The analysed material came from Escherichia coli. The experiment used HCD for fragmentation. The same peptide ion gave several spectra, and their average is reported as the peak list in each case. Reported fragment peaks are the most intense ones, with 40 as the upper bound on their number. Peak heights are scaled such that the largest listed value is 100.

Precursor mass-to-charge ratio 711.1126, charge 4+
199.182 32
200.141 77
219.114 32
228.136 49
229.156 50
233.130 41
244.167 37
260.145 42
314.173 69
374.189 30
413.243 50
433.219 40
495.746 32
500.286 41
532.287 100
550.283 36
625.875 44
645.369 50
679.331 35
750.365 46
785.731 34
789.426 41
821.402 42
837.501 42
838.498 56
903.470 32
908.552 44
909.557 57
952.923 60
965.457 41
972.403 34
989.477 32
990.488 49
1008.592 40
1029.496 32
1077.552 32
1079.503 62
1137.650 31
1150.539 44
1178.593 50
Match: MKNILAIQSHVVYGHAGNSAAEFPMR
P(correct): 0.90
PTMs: none | Chemical formula: C125H197N37O35S2 | Backbone bonds with an ion: 12 of 25 | Taxon: Escherichia coli | Order taken from the database: M1-K2, L5-I7, H10-H15, G17-S19, F23-R26
What each peak is:
mz,ion
550.283,y4
679.331,y5
750.365,y6
821.402,y7
1079.503,y10
1150.539,y11
965.457,y18^2
1029.496,y19^2
785.731,y22^3
260.145,b2
374.189,b3
500.286,b9^2